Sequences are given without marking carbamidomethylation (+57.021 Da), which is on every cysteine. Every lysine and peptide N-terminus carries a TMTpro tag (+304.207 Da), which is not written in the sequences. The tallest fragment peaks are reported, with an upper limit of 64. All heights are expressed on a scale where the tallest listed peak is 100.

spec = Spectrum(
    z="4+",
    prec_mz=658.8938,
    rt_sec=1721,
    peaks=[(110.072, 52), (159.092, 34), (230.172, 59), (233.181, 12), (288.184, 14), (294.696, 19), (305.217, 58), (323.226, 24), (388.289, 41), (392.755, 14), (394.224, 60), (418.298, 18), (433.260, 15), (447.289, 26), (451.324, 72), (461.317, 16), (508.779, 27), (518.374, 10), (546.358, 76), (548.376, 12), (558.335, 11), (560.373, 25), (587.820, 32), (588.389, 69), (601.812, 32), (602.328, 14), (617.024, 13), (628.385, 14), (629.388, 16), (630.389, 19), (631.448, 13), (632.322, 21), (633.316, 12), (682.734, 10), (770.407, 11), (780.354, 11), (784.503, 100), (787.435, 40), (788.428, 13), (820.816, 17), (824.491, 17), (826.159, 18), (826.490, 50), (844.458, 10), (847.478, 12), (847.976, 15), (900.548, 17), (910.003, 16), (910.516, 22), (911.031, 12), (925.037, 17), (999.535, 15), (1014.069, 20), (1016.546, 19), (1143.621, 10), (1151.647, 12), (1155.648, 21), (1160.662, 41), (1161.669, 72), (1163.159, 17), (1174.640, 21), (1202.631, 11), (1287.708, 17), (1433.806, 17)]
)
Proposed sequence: RNPDTQWITKPVHK [0.99]
Molecular formula: C101[13C]21H197N27[15N]6O30
Theoretical neutral mass: 2631.5431 Da
Error: +1.1 ppm
Intensity explained: 44%
Backbone bonds with an ion: 8 of 13
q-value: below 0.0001
Protein: Large ribosomal subunit protein eL15 (Rpl15, Q9CZM2)
Position in protein: 144-157
Residues whose order the peaks leave open: P3-D4, T5-Q6, I8-K10, P11-V12
Matched peaks:
110.07: Imm-H
159.09: Imm-W
288.18: b2(2+)
294.70: y2(2+)
305.22: intact tag
392.76: y4(2+)
394.22: b4(2+)
451.32: y1
461.32: b1
508.78: b6(2+)
558.34: b2-17
588.39: y2
601.81: b7(2+)
617.02: b10(3+)
770.41: b4-17
784.50: y4
787.44: b4
925.04: b10(2+)
999.54: b6-17
1016.55: b6
1174.64: a7
1202.63: b7

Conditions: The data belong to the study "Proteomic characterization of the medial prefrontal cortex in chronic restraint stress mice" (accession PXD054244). The sample was prepared from Mus musculus. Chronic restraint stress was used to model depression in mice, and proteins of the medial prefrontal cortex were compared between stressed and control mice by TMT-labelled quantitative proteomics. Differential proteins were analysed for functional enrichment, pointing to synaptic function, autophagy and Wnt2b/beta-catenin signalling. Recorded for this sample: material: medial prefrontal cortex. Peptides were produced with trypsin as the protease. The instrument in this experiment was Orbitrap Fusion Lumos.